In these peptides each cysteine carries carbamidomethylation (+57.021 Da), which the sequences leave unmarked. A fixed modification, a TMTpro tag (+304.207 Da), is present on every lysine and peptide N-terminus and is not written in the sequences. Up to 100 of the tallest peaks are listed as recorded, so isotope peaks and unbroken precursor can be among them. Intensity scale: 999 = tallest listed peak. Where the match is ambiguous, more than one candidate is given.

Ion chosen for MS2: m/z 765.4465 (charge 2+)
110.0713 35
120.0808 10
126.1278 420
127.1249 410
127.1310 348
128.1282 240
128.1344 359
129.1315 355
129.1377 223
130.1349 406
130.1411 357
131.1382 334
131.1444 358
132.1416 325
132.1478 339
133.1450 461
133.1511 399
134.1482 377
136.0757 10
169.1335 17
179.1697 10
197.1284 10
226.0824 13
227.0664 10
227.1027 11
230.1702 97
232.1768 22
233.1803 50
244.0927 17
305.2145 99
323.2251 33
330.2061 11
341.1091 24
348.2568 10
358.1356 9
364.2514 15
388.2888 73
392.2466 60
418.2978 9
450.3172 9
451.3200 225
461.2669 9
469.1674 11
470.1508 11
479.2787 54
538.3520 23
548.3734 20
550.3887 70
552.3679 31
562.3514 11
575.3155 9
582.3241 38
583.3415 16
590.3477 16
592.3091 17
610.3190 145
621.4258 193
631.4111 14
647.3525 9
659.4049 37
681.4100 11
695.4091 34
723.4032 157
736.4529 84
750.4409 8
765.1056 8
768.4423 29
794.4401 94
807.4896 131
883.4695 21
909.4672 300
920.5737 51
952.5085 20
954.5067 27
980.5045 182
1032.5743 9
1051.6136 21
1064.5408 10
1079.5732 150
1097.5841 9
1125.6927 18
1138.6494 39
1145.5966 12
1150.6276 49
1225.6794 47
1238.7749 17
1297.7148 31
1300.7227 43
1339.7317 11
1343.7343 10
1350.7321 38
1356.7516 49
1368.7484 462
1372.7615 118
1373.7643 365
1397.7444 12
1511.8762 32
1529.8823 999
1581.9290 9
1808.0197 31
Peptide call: SSMIADAVK
ID confidence: 99%
Also possible: n/a
Molecular formula: C54[13C]14H118N12[15N]4O20S
Calculated monoisotopic mass: 1528.8780 Da
Precursor mass error: +0.3 ppm
Explained intensity: 80%
Backbone bonds with an ion: 8 of 8
Observed mass: 1528.878 Da
Order taken from the database: none
Peak identities:
451.32 → y1+
550.39 → y2+
621.43 → y3+
736.45 → y4+
807.49 → y5+
920.57 → y6+
1051.61 → y7+
1138.65 → y8+
392.25 → b1+
479.28 → b2+
610.32 → b3+
723.40 → b4+
794.44 → b5+
909.47 → b6+
980.50 → b7+
1079.57 → b8+
461.27 → b2-H2O+
592.31 → b3-H2O+
364.25 → a1+
582.32 → a3+
695.41 → a4+
952.51 → a7+
1529.88 → precursor+
305.21 → cleaved tag
126.13 → reporter ion
127.12 → reporter ion
127.13 → reporter ion
128.13 → reporter ion
128.13 → reporter ion
129.13 → reporter ion
129.14 → reporter ion
130.13 → reporter ion
130.14 → reporter ion
131.14 → reporter ion
131.14 → reporter ion
132.14 → reporter ion
132.15 → reporter ion
133.15 → reporter ion
133.15 → reporter ion
134.15 → reporter ion

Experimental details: Species sampled: Rattus norvegicus. Sample details: material: hippocampus; time: young adult (8 weeks old at start); tmt mix: ethanol gavage and water gavage rats; fraction: 5. Proteolysis: trypsin. Spectra were acquired on Q Exactive HF.